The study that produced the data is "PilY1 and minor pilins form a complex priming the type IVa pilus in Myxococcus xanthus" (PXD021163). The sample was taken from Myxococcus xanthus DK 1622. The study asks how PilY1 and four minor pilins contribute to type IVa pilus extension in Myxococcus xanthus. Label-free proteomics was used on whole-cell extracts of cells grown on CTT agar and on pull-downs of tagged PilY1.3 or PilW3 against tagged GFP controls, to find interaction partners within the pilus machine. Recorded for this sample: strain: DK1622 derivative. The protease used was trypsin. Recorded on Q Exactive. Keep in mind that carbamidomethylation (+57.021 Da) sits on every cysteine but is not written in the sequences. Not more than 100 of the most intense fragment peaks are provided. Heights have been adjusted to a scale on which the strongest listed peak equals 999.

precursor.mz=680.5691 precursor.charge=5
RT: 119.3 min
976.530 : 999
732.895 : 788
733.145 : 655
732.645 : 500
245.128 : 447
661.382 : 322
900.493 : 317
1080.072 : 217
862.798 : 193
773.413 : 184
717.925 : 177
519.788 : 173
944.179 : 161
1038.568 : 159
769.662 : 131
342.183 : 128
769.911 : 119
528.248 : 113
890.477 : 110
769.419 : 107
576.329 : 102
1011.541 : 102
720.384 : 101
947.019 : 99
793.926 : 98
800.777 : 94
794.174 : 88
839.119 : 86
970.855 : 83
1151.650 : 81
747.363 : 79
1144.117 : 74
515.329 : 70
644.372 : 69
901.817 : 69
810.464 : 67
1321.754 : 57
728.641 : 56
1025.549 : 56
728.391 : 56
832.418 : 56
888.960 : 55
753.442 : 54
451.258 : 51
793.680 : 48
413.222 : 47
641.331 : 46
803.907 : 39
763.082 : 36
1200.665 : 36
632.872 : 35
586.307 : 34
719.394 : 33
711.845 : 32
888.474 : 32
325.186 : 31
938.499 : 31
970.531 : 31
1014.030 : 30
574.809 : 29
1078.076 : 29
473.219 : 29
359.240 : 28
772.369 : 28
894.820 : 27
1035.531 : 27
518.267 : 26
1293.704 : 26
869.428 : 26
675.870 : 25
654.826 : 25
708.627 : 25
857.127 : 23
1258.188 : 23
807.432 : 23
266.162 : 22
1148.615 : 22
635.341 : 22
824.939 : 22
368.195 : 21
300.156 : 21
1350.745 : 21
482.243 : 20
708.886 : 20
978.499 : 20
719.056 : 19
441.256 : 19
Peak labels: y26(3+) = 976.530 | internal PF = 245.128 | y12(2+) = 661.382 | y24(3+) = 900.493 | y19(2+) = 1080.072 | y23(3+) = 862.798 | y7 = 773.413 | y13(2+) = 717.925 | y9(2+) = 519.788 | y25(3+) = 944.179 | y9 = 1038.568 | internal PFP = 342.183 | internal PMLAD = 528.248 | y16(2+) = 890.477 | y10(2+) = 576.329 | y18(2+) = 1011.541 | y19(3+) = 720.384 | y17(2+) = 947.019 | y21(3+) = 800.777 | y22(3+) = 839.119 | y10 = 1151.650 | y20(2+) = 1144.117 | y5 = 515.329 | y6 = 644.372 | y15(2+) = 810.464 | y12 = 1321.754 | y27(3+) = 1025.549 | y14(2+) = 753.442 | y8(2+) = 451.258 | internal PMLA = 413.222 | internal PMLADI = 641.331 | y20(3+) = 763.082 | y21(2+) = 1200.665 | y11(2+) = 632.872 | internal PFPML = 586.307 | b3 = 325.186 | internal PFPM = 473.219 | y3 = 359.240 | y23(2+) = 1293.704 | internal KH = 266.162 | internal LAD = 300.156 | y12(3+) = 441.256
Assignment: NLPFPMLADIKHELCNALGILHKEEGVALR, weak; alternatively NLPFPMLADLKHELCNALGILHKEEGVALR, weak
These differ only by I and L, which have the same mass.